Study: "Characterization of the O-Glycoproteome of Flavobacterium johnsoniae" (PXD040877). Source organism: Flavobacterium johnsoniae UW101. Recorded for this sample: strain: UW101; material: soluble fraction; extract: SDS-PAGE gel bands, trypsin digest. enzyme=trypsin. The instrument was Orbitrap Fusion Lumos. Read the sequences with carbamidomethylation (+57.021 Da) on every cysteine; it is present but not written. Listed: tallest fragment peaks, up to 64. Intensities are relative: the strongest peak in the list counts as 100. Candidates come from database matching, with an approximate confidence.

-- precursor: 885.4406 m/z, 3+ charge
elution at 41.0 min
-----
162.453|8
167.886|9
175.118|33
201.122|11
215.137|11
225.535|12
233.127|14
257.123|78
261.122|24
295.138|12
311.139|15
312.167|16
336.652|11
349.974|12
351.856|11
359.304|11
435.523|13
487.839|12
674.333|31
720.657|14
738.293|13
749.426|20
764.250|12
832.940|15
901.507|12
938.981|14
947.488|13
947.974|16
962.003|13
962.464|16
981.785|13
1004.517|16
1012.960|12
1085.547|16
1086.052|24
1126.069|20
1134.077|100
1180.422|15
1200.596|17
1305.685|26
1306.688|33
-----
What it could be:
#1 AANMPYITERWPGGM[Oxidation]LTNFVTIR [fairly confident, 90%]
Mods: oxidation on M15; Elemental formula: C119H184N32O33S2; Precursor error: -5.5 ppm; Precursor neutral mass: 2653.300 Da; Order not fixed by the main ion series: A1-N3, Y6-I7, T8-T17, N18-I22
Matched peaks: 175.12 y1 +R, 749.43 y6, 947.49 y16^2+, 1085.55 y18^2+ +YI, 1134.08 y19^2+ +P, 257.12 b3 +AAN, 1086.05 y18^2+ iso1